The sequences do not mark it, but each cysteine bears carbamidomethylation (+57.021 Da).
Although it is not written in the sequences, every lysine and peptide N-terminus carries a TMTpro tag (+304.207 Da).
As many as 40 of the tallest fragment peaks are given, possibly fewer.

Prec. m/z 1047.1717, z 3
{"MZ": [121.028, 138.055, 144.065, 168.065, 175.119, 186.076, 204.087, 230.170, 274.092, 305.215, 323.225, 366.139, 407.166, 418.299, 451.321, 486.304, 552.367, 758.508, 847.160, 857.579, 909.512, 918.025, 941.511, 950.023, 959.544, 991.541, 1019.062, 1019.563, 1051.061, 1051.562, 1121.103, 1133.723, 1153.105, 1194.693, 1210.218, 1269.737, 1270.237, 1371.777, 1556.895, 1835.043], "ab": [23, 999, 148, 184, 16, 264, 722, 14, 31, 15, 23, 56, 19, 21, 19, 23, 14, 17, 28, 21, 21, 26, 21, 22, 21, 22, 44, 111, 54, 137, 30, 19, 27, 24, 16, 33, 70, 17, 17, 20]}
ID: no confident match
Neutral mass: 3138.493 Da

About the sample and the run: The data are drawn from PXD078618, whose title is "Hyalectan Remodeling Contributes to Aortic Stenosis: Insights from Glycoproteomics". Sample species: Homo sapiens. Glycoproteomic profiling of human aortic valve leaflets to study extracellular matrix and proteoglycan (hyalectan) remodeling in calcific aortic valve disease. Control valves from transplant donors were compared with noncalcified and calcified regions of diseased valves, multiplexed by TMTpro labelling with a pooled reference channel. Conditions of this sample: material: aortic valve leaflet; extract: guanidine HCl extract, glycopeptide enriched (HILIC-Z); multiplexed groups: control valve, noncalcified and calcified regions of diseased valve, pooled reference. The protease here was trypsin. The instrument was Orbitrap Ascend, and the fragmentation method was HCD.